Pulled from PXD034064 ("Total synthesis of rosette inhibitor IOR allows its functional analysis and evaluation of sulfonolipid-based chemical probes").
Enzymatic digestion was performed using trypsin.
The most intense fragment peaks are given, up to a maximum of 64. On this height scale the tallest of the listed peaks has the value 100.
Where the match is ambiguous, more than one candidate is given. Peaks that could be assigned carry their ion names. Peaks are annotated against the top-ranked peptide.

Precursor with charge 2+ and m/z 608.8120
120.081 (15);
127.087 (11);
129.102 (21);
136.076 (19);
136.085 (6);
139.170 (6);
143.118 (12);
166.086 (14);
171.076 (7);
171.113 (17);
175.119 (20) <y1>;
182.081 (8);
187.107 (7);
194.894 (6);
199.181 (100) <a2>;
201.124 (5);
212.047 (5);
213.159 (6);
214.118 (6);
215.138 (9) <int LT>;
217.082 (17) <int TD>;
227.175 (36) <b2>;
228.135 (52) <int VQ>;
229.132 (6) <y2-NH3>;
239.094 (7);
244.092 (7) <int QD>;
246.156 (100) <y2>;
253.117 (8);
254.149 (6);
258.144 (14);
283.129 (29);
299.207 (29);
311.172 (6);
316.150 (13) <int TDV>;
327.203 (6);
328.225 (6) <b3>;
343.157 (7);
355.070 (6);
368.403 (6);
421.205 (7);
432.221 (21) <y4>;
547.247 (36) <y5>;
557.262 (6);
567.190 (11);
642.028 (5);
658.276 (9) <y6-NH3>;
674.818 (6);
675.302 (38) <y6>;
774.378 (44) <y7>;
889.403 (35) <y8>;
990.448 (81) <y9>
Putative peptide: LLTDVQDADAR
Match probability: 99%
Modifications: none
Protein's organism: Salpingoeca rosetta
Stretches of unproven order: A8-D9